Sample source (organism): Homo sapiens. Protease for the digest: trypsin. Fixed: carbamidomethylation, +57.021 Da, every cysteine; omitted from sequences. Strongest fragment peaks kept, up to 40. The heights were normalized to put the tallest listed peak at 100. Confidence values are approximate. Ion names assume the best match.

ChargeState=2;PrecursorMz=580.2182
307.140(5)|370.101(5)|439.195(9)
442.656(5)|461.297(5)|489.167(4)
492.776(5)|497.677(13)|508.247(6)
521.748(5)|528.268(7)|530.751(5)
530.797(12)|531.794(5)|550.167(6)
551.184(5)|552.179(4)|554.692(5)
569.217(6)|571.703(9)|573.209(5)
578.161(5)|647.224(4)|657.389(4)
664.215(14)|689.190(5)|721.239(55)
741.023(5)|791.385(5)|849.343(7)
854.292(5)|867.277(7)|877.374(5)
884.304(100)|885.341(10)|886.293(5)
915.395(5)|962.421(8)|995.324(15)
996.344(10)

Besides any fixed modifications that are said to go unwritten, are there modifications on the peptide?
Yes. To report: phosphorylation on Y6.

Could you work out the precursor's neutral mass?
1158.422 Da [(m/z − 1.00728) × 2].

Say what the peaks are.
y2 = 307.14, b3 = 439.20, y6++ = 442.66, y3 = 550.17, prec-NH3++ = 571.70, int(YGNY[Phospho]) = 578.16, y4 = 664.22, y5 = 721.24, y6-NH3 = 867.28, y6 = 884.30, b7-H2O = 995.32

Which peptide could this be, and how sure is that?
FQYGNY[Phospho]CK (secure, 99%)

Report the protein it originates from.
7SK snRNA methylphosphate capping enzyme (MEPCE, Q7L2J0), residues 413 to 420.

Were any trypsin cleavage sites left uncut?
No missed cleavages.